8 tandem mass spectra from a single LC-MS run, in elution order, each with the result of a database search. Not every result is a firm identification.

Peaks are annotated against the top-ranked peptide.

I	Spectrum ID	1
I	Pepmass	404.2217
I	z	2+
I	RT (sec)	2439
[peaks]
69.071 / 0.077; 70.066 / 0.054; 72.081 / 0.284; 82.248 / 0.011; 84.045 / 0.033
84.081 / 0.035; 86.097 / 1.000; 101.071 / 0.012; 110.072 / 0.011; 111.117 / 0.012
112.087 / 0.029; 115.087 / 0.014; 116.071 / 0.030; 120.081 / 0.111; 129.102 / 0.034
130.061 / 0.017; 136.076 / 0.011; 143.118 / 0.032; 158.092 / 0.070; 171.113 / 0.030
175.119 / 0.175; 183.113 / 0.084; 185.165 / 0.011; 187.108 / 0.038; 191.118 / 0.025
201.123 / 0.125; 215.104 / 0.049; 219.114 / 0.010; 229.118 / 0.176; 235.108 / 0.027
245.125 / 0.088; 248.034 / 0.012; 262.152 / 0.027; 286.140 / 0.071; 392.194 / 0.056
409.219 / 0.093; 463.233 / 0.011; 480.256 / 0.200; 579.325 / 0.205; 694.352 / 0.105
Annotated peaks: 175.119 [y1+ +R]; 262.152 [y2+ +S]; 409.219 [y3+ +F]; 480.256 [y4+ +A]; 579.325 [y5+ +V]; 694.352 [y6+ +D]; 229.118 [b2+ +ID]; 158.092 [y1-NH3+]; 245.125 [y2-NH3+]; 392.194 [y3-NH3+]; 463.233 [y4-NH3+]; 201.123 [a2+]; 143.118 [int VA-CO]; 171.113 [int VA]; 187.108 [int DV-CO]; 191.118 [int AF-CO]; 215.104 [int DV]; 219.114 [int AF]; 235.108 [int FS]; 286.140 [int DVA]; 72.081 [Imm-V]; 86.097 [Imm-L/I]; 112.087 [Imm-R-NH3]; 120.081 [Imm-F]
Best candidate: IDVAFSR
Estimated probability: 99%
Other possibilities: none in contention

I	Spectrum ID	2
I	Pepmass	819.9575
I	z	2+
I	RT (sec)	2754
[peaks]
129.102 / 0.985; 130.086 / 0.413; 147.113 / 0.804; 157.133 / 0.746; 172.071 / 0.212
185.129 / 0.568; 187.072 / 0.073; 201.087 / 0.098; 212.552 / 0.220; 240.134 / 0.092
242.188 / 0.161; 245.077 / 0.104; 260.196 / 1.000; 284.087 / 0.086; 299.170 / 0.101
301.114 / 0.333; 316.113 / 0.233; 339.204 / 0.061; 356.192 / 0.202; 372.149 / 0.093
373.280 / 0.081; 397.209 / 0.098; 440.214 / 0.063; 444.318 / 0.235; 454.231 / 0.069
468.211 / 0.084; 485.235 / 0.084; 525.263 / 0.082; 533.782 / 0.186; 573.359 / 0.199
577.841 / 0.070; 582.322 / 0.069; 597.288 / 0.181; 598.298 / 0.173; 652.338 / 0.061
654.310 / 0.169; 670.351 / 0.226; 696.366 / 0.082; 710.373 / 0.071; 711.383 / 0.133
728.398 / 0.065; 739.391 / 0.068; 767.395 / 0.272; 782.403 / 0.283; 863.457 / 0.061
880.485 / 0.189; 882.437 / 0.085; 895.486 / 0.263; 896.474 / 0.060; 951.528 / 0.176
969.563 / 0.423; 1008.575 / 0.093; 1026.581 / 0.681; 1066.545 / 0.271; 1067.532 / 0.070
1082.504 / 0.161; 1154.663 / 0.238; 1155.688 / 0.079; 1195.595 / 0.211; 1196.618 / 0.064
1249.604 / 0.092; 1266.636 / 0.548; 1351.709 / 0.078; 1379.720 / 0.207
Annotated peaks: 147.113 [y1+ +K]; 260.196 [y2+ +I]; 373.280 [y3+ +I]; 444.318 [y4+ +A]; 573.359 [y5+ +E]; 969.563 [y9+]; 1026.581 [y10+ +G]; 1154.663 [y11+ +K]; 577.841 [y11++]; 185.129 [b2+ +AL]; 299.170 [b3+ +N]; 356.192 [b4+ +G]; 485.235 [b5+ +E]; 670.351 [b7+ +KG]; 767.395 [b8+ +P]; 880.485 [b9+ +L]; 951.528 [b10+ +A]; 1066.545 [b11+ +D]; 533.782 [b11++]; 1195.595 [b12+ +E]; 598.298 [b12++]; 1266.636 [b13+ +A]; 1379.720 [b14+ +I]; 129.102 [y1-H2O+]; 130.086 [y1-NH3+]; 242.188 [y2-H2O+]; 1008.575 [y10-H2O+]; 468.211 [b5-NH3+]; 652.338 [b7-H2O+]; 863.457 [b9-NH3+]; 525.263 [b11-NH3++]; 1249.604 [b13-NH3+]; 157.133 [a2+]; 172.071 [int NG]; 187.072 [int GE]; 201.087 [int EA]; 245.077 [int DE]; 301.114 [int NGE]; 316.113 [int ADE]; 339.204 [int GPLA]; 397.209 [int PLAD]; 597.288 [int PLADEA]
Best candidate: ALNGEKGPLADEAIIK
Estimated probability: 99%
Other possibilities: none in contention

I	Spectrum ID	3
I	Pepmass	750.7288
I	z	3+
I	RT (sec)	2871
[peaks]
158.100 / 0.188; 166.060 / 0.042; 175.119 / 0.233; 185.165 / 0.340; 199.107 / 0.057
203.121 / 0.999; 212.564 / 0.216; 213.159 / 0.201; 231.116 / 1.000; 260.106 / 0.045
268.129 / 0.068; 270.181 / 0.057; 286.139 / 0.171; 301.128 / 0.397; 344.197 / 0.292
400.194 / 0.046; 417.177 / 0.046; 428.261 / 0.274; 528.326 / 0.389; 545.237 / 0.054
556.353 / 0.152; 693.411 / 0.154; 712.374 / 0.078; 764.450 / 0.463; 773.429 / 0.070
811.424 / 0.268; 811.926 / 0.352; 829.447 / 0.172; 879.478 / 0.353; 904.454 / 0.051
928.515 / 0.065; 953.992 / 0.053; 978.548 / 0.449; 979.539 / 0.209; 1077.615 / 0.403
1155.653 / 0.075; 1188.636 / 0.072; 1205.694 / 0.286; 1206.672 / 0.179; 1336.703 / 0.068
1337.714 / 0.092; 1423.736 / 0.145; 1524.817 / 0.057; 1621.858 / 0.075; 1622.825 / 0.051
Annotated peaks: 175.119 [y1+ +R]; 428.261 [y4+ +GPV]; 556.353 [y5+ +K]; 693.411 [y6+ +H]; 764.450 [y7+ +A]; 879.478 [y8+ +D]; 978.548 [y9+ +V]; 1077.615 [y10+ +V]; 1336.703 [y12+ +MQ]; 1423.736 [y13+ +S]; 712.374 [y13++]; 1621.858 [y15+ +PT]; 811.424 [y15++]; 904.454 [y17++ +GE]; 953.992 [y18++ +V]; 231.116 [b2+ +MV]; 344.197 [b3+ +I]; 1188.636 [y11-NH3+]; 203.121 [a2+]; 185.165 [int VI-CO]; 199.107 [int PT]; 213.159 [int VI]; 260.106 [int MQ]; 268.129 [int VGE-H2O]; 270.181 [int IVG]; 286.139 [int VGE]; 417.177 [int PTSM]; 545.237 [int PTSMQ]; 811.926 [y15++ 13C]; 1337.714 [y12+ 13C]
Best candidate: MVIVGEPTSMQVVDAHKGPVR
Estimated probability: 99%
Other possibilities: none in contention

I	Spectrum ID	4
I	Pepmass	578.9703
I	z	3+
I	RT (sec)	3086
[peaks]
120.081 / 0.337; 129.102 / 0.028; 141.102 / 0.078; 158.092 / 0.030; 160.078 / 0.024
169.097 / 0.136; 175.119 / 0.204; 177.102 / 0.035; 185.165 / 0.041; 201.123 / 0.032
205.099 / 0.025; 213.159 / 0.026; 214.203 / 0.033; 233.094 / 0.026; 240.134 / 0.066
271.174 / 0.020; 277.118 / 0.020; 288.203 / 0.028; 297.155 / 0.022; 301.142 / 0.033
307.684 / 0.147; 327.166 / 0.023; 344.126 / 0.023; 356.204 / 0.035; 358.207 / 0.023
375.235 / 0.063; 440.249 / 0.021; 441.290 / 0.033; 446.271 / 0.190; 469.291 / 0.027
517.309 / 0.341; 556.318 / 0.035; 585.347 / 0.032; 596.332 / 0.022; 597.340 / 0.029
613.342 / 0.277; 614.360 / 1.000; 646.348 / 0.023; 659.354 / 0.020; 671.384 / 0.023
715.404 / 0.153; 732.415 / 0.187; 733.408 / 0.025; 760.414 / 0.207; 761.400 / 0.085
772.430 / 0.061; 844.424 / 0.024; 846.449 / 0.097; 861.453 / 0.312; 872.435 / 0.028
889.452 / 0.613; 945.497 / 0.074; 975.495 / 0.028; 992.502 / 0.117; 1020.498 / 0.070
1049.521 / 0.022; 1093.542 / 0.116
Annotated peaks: 175.119 [y1+ +R]; 288.203 [y2+ +L]; 375.235 [y3+ +S]; 446.271 [y4+ +A]; 517.309 [y5+ +A]; 614.360 [y6+ +P]; 307.684 [y6++]; 715.404 [y7+ +T]; 358.207 [y7++]; 356.204 [b3+ +RAQ]; 469.291 [b4+ +I]; 597.340 [b6+ +AG]; 1020.498 [b9+ +FEM[+15.9949]]; 158.092 [y1-NH3+]; 271.174 [y2-NH3+]; 844.424 [y8-H2O+]; 441.290 [a4+]; 992.502 [a9+]; 141.102 [int PA-CO]; 169.097 [int PA]; 177.102 [int GF-CO]; 201.123 [int SL]; 205.099 [int GF]; 240.134 [int PAA]; 277.118 [int FE]; 327.166 [int PAAS]; 440.249 [int PAASL]; 120.081 [Imm-F]
Best candidate: RAQIAGFEM[+15.9949]TPAASLR
Estimated probability: 99%
Other possibilities: none in contention

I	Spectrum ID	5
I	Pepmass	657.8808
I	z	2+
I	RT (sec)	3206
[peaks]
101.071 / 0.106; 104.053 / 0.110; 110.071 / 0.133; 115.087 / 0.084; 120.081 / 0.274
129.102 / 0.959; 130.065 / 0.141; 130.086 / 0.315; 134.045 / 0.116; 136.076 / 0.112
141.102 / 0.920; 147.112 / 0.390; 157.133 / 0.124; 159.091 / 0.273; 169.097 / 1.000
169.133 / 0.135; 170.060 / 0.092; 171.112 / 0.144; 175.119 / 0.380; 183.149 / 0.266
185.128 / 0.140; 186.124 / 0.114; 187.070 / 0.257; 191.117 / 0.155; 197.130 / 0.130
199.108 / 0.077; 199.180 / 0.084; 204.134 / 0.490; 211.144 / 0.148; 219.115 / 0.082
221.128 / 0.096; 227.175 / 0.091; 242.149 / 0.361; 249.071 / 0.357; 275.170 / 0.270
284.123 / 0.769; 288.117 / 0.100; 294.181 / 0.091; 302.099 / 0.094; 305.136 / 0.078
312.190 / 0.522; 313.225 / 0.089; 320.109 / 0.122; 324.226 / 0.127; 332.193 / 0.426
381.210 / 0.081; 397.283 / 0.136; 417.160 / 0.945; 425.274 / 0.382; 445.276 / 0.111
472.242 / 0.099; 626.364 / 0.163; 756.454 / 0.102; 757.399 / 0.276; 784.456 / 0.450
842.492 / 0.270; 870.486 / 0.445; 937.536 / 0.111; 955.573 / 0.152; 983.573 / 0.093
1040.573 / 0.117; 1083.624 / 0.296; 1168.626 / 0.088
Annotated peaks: 147.112 [y1+ +K]; 204.134 [y2+ +G]; 275.170 [y3+ +A]; 332.193 [y4+ +G]; 445.276 [y5+ +L]; 626.364 [b5+]; 757.399 [b6+ +M]; 870.486 [b7+ +L]; 983.573 [b8+ +L]; 129.102 [y1-H2O+]; 130.086 [y1-NH3+]; 186.124 [y2-H2O+]; 101.071 [a1+]; 842.492 [a7+]; 955.573 [a8+]; 242.149 [int LGA]; 104.053 [Imm-M]
Best candidate: QREVLMLLGAGK
Estimated probability: 99%
Other possibilities: none in contention

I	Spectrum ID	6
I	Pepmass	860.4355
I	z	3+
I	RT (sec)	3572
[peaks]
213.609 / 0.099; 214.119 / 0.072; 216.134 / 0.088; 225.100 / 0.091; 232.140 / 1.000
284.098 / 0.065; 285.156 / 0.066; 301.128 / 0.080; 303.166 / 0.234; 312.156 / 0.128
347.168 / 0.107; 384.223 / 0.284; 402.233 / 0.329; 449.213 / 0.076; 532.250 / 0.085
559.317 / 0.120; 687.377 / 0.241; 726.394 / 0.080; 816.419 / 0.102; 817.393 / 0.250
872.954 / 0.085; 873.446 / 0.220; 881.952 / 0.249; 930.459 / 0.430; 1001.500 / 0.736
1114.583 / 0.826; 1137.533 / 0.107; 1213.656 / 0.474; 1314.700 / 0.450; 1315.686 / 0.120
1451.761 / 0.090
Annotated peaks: 232.140 [y2+ +GR]; 347.168 [y3+ +D]; 559.317 [y5+ +VI]; 687.377 [y6+ +Q]; 816.419 [y7+ +E]; 930.459 [y8+ +N]; 1001.500 [y9+ +A]; 1114.583 [y10+ +L]; 1213.656 [y11+ +V]; 1314.700 [y12+ +T]; 1451.761 [y13+ +H]; 881.952 [y16++ +PVD]; 303.166 [b3+ +SSK]; 402.233 [b4+ +V]; 817.393 [b7+ +NWD]; 872.954 [y16-H2O++]; 285.156 [b3-H2O+]; 384.223 [b4-H2O+]; 449.213 [b8-NH3++]; 873.446 [b16-H2O++]; 214.119 [int VN]; 216.134 [int SK]; 301.128 [int NW]; 312.156 [int DPV]
Best candidate: SSKVNWDPVDHTVLANEQVIDGR
Estimated probability: 99%
Other possibilities: none in contention

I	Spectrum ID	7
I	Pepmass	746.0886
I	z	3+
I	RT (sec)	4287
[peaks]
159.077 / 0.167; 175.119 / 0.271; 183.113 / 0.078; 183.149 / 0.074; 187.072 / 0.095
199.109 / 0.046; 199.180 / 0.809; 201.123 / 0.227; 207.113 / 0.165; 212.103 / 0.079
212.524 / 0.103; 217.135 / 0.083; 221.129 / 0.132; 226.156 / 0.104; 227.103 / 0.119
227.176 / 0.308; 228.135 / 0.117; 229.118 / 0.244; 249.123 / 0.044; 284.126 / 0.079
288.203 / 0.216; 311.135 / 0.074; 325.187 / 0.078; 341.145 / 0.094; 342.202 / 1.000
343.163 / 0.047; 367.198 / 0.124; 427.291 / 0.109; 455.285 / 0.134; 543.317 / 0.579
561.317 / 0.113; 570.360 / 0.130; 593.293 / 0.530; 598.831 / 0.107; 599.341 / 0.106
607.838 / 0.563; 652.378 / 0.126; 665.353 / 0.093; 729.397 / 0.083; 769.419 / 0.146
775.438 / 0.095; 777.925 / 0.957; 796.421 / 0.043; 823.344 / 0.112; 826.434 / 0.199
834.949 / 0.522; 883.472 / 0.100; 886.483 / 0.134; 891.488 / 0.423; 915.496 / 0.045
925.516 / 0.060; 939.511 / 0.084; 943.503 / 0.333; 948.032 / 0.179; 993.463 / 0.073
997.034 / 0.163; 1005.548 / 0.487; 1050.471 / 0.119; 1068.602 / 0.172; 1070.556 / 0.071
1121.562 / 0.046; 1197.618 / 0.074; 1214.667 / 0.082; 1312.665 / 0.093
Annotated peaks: 175.119 [y1+ +R]; 561.317 [y4+ +LIC[+57.0215]]; 543.317 [y9++]; 1214.667 [y10+ +E]; 607.838 [y10++]; 665.353 [y11++ +D]; 729.397 [y12++ +K]; 777.925 [y13++ +P]; 834.949 [y14++ +N]; 891.488 [y15++ +L]; 948.032 [y16++ +L]; 1005.548 [y17++ +D]; 227.176 [b2+ +LI]; 342.202 [b3+ +D]; 455.285 [b4+ +L]; 1068.602 [y9-NH3+]; 598.831 [y10-H2O++]; 1312.665 [y11-NH3+]; 769.419 [y13-NH3++]; 826.434 [y14-NH3++]; 939.511 [y16-NH3++]; 997.034 [y17-NH3++]; 199.180 [a2+]; 427.291 [a4+]; 199.109 [int EP-CO]; 201.123 [int ID-CO]; 212.103 [int NP]; 226.156 [int PK]; 227.103 [int EP]; 228.135 [int LN]; 229.118 [int ID]; 284.126 [int EPG]; 325.187 [int LNP]
Best candidate: LIDLLNPKDEPGRLTLIC[+57.0215]R
Estimated probability: 50%
Other possibilities: LIDILNPKDEPGRLTLIC[+57.0215]R, probability 50%

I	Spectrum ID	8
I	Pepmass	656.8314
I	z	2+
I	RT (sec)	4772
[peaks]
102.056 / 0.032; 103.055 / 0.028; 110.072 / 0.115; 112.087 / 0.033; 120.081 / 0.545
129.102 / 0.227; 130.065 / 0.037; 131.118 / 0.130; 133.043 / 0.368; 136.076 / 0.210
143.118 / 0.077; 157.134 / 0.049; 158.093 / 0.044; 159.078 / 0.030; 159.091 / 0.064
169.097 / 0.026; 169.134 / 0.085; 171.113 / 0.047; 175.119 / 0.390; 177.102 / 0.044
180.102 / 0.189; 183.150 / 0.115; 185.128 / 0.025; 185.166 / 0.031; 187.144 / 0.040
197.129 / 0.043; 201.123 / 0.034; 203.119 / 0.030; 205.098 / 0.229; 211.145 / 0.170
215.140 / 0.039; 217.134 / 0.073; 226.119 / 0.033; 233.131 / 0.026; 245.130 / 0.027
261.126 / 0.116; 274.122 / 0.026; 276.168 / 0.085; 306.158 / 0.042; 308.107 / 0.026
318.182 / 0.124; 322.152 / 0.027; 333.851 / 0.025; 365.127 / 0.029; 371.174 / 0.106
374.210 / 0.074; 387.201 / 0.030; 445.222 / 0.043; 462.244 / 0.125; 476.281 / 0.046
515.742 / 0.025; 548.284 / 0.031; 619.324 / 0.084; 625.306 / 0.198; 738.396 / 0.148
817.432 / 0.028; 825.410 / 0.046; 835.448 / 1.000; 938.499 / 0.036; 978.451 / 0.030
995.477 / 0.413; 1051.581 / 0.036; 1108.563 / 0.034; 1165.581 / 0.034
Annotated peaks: 175.119 [y1+ +R]; 276.168 [y2+ +T]; 462.244 [y3+ +W]; 625.306 [y4+ +Y]; 738.396 [y5+ +L]; 835.448 [y6+ +P]; 995.477 [y7+ +C[+57.0215]]; 1108.563 [y8+ +I]; 1165.581 [y9+ +G]; 205.098 [b2+ +FG]; 318.182 [b3+ +I]; 158.093 [y1-NH3+]; 445.222 [y3-NH3+]; 817.432 [y6-H2O+]; 978.451 [y7-NH3+]; 177.102 [a2+]; 143.118 [int GI-CO]; 171.113 [int GI]; 183.150 [int PL-CO]; 211.145 [int PL]; 274.122 [int IC[+57.0215]]; 371.174 [int IC[+57.0215]P]; 374.210 [int PLY]; 112.087 [Imm-R-NH3]; 120.081 [Imm-F]; 133.043 [Imm-C(cam)]; 136.076 [Imm-Y]; 159.091 [Imm-W]
Best candidate: FGIC[+57.0215]PLYWTR
Estimated probability: 99%
Other possibilities: none in contention

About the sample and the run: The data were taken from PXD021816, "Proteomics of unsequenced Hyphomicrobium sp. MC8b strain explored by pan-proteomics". Taxonomy: Hyphomicrobium sp. MC8b. The sample: strain: MC8b; material: cells; medium: mineral minimal medium; time: exponential phase; genome: PRJEB40967. The peptides result from digestion with trypsin. Note that the instrument was Q Exactive HF.